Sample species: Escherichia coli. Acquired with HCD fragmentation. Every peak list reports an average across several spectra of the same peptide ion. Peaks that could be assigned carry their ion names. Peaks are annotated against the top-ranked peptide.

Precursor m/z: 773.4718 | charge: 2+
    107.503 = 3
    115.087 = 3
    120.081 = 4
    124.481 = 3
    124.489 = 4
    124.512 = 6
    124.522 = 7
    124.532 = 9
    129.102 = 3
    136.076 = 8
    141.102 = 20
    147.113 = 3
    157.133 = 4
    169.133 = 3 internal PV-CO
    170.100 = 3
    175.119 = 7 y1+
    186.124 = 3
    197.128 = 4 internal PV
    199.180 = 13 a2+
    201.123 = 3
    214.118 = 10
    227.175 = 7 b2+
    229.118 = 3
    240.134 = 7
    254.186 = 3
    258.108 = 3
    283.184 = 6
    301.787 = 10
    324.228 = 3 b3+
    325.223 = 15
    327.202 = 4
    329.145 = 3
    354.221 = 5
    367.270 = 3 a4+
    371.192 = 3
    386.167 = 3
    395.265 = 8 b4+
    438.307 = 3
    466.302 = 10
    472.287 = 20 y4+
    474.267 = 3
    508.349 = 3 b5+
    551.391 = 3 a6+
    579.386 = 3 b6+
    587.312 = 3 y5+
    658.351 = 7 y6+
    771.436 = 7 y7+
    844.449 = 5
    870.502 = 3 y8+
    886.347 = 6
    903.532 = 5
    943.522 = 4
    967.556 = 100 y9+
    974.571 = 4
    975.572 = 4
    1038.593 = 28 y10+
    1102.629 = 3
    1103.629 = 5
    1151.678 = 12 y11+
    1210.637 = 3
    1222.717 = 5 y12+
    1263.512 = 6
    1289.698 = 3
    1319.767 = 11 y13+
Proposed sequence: LLPALAPVLADSPIR (0.99)
PTMs: none
Formula: C72H124N18O19
Theoretical neutral mass: 1544.9290 Da
Bond coverage: 11 of 14
From protein: HTH-type transcriptional regulator ArgP (argP, P0A8S1)
Residues: 106-120